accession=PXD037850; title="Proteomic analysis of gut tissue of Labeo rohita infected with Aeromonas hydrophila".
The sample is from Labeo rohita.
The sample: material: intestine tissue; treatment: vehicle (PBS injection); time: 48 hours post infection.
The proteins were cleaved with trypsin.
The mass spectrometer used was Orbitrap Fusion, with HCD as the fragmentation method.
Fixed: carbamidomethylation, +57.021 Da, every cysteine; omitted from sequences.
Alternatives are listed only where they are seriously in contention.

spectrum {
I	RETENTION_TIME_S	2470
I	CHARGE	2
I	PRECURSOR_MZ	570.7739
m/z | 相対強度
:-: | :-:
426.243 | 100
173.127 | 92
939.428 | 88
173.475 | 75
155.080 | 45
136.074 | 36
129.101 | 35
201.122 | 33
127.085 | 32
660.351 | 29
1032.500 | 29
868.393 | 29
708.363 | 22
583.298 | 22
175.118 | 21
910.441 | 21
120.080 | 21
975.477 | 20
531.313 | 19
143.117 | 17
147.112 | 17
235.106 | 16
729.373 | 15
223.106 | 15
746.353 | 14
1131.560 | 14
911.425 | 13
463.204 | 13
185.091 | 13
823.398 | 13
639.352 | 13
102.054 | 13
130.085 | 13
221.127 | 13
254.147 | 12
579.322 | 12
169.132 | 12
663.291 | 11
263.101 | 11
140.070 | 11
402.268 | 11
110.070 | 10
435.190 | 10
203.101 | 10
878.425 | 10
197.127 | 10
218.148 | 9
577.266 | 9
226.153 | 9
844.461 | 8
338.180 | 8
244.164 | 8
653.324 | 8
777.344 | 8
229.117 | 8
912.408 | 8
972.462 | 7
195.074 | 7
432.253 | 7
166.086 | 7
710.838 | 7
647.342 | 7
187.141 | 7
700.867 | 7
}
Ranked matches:
* ETSYEEAIAK [0.50]
* ETSYEEALAK [0.50]
I/L variants: identical fragment masses.
Measured neutral mass: 1139.533 Da
Fragment matches for the first candidate: 102.05 a1, 129.10 y1-H2O, 130.09 y1-NH3, 136.07 immonium Y, 147.11 y1, 201.12 y2-NH3, 203.10 a2, 218.15 y2, 402.27 y4, 531.31 y5, 660.35 y6, 910.44 y8